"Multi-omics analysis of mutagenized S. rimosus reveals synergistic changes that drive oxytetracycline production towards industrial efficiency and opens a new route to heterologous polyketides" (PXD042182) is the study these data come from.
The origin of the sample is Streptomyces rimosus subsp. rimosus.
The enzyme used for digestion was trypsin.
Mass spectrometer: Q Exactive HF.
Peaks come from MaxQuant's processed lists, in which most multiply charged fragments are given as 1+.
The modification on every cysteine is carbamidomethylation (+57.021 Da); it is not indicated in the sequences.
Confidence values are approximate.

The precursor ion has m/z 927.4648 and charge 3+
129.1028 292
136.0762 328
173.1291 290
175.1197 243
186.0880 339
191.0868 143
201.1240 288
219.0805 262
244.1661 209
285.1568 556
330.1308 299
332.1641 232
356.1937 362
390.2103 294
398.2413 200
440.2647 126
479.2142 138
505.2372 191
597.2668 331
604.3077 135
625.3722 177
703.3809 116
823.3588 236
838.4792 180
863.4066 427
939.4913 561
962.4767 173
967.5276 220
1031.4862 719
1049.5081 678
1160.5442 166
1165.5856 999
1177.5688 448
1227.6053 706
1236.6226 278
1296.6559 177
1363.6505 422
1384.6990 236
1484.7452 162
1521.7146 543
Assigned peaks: 244.1661 y2+ +PK | 838.4792 y8+ | 967.5276 y9+ +E | 1296.6559 y12+ +TEV | 1484.7452 y14+ +ST | 330.1308 b3+ +VDD | 129.1028 y1-H2O+
First choice: VDDVM[+15.9949]LVSGHNISTTEVESALVSHPK
Assignment confidence: uncertain, 60%
Also possible: n/a